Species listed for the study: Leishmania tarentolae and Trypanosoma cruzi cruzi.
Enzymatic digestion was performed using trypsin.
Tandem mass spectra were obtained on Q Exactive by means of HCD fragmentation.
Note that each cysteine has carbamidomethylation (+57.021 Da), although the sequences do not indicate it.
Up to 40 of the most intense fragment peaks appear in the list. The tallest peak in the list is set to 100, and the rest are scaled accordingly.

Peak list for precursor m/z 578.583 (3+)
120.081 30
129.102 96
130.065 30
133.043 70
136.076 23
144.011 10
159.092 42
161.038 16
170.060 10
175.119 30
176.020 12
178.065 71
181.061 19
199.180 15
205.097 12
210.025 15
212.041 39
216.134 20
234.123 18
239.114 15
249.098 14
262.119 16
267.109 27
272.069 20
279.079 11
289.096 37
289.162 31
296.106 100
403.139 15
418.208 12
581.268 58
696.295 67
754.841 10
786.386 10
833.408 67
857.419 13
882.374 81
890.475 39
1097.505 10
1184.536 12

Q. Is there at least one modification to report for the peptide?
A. No modification to report.

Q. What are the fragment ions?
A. 175.119 y1, 289.162 y2, 418.208 y3, 581.268 y4, 696.295 y5, 882.374 y6, 1097.505 y8, 1184.536 y9, 289.096 b2, 403.139 b3, 272.069 b2-NH3, 133.043 a1, 216.134 internal SK, 234.123 internal NF-CO, 262.119 internal NF, 120.081 immonium F, 136.076 immonium Y, 159.092 immonium W

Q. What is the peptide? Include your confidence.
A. CQNFSSKWDYENR, almost certain

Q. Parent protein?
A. Large ribosomal subunit protein uL4m (LtaPh_1112600, A0A640KBE3, Leishmania tarentolae), residues 154 to 166.

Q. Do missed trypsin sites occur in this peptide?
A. 1, namely after K7.

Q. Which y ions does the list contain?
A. y1, y2, y3, y4, y5, y6, y8 and y9.

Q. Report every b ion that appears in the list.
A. b2 and b3.